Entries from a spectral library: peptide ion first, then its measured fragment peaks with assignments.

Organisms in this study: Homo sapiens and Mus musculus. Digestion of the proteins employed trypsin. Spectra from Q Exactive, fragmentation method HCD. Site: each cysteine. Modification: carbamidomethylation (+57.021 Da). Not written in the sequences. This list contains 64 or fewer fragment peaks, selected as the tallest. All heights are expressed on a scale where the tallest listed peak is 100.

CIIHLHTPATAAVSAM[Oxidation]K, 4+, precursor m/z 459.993
BEGIN PEAKS
(129.066, 16)
(129.102, 100) "y(1)-H2O"
(130.086, 63) "y(1)-NH3"
(132.081, 16)
(136.076, 40)
(143.118, 23)
(147.113, 79) "y(1)"
(173.128, 21)
(175.119, 56)
(187.144, 14)
(191.118, 15)
(199.180, 25)
(201.124, 28)
(218.149, 29)
(230.150, 21) "y(2)-CH4SO"
(239.095, 15)
(246.128, 32) "a(2)"
(251.150, 20)
(252.134, 31)
(260.140, 23)
(274.123, 16) "b(2)"
(294.148, 23) "y(2)"
(294.182, 15)
(297.161, 15)
(365.186, 22) "y(3)"
(375.199, 20)
(388.219, 64) "y(4)-CH4SO"
(438.230, 24) "b(7)++"
(446.236, 54)
(451.758, 15)
(452.216, 88) "y(4)"
(458.239, 16)
(487.292, 22) "y(5)-CH4SO"
(496.266, 26)
(522.278, 26) "b(9)++"
(528.278, 20)
(542.803, 18)
(551.288, 36) "y(5)"
(554.792, 26)
(555.285, 21)
(559.322, 24)
(562.264, 25)
(563.795, 89) "b(10)-H2O++"
(572.801, 26) "b(10)++"
(585.311, 14)
(587.313, 14)
(593.317, 40)
(599.312, 40) "b(11)-H2O++"
(602.330, 18)
(608.322, 22) "b(11)++"
(608.819, 22) "b(11)++ isotope"
(622.324, 18) "y(6)"
(632.364, 42)
(633.359, 17)
(638.353, 16)
(675.350, 86) "y(7)-H2O"
(688.362, 14)
(689.363, 33)
(690.370, 52)
(691.363, 15)
(697.380, 15)
(701.398, 19)
(774.415, 68) "b(6)"
(875.458, 29) "b(7)"
END PEAKS
Estimated confidence: confident, 99%

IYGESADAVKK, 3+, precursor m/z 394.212
BEGIN PEAKS
(83.061, 12)
(84.045, 25) "immonium E-H2O"
(84.081, 39) "immonium K-NH3"
(86.097, 100) "immonium L/I"
(87.056, 3)
(88.040, 3) "immonium D"
(95.061, 11)
(98.061, 2)
(101.072, 9)
(102.055, 15) "immonium E"
(107.061, 8)
(110.072, 16)
(111.056, 8)
(112.087, 3)
(115.087, 2)
(116.071, 3)
(120.081, 17)
(121.076, 3)
(123.055, 2)
(124.087, 2)
(125.071, 10)
(129.066, 2)
(129.102, 53) "y(1)-H2O"
(130.050, 2)
(130.086, 16) "y(1)-NH3"
(132.081, 7)
(136.066, 2)
(136.076, 49) "immonium Y"
(136.086, 4)
(141.066, 8)
(141.102, 7)
(143.118, 5)
(147.113, 20) "y(1)"
(148.087, 3)
(155.082, 2)
(158.092, 5)
(159.077, 10)
(159.091, 2)
(169.097, 10)
(170.060, 2)
(175.119, 18)
(183.149, 2)
(187.071, 6)
(187.087, 2)
(197.128, 2)
(199.181, 5)
(215.139, 2)
(216.113, 5)
(221.093, 2)
(240.134, 3)
(249.160, 9) "a(2)"
(258.146, 2)
(272.172, 13)
(275.207, 4) "y(2)"
(377.199, 5)
(387.206, 5)
(416.219, 2)
(445.314, 5) "y(4)"
(452.738, 2) "y(9)++"
(453.238, 3) "y(9)++ isotope"
(488.233, 2)
(562.294, 5)
(718.409, 10) "y(7)"
(904.480, 2) "y(9)"
END PEAKS
Estimated confidence: confident, 99%

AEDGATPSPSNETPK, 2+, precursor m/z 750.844
BEGIN PEAKS
(110.072, 4)
(129.102, 10) "y(1)-H2O"
(136.076, 9)
(155.081, 5)
(173.093, 9) "a(2)"
(201.087, 12) "b(2)"
(242.150, 12)
(244.093, 11) "DGA internal"
(244.165, 10) "y(2)"
(313.187, 16)
(316.114, 5) "b(3)"
(327.130, 11)
(327.203, 10) "y(3)-H2O"
(345.141, 9) "a(4)"
(355.237, 6)
(373.135, 5) "b(4)"
(416.177, 12)
(478.737, 10) "y(9)++"
(486.721, 18)
(527.209, 5) "b(6)-H2O"
(545.221, 10) "b(6)"
(621.827, 8)
(624.432, 8)
(625.167, 9)
(627.485, 7)
(631.843, 4)
(644.116, 8)
(645.091, 4)
(647.929, 5)
(648.803, 11)
(651.327, 14)
(652.040, 9)
(654.839, 4)
(665.440, 8)
(669.728, 8)
(670.451, 7)
(671.433, 11)
(675.052, 8)
(677.466, 5)
(677.867, 4)
(679.153, 5)
(680.968, 11)
(682.421, 8)
(682.774, 7)
(684.038, 8)
(684.313, 4)
(691.336, 16)
(694.756, 6)
(697.525, 5)
(699.039, 6)
(710.344, 5)
(713.306, 8)
(723.914, 8)
(724.714, 5)
(741.822, 7)
(745.774, 7)
(747.968, 5)
(772.387, 18) "y(7)"
(859.404, 5)
(938.456, 8) "y(9)-H2O"
(956.468, 100) "y(9)"
(972.437, 63)
(1057.517, 25) "y(10)"
(1128.554, 8) "y(11)"
END PEAKS
Estimated confidence: confident, 99%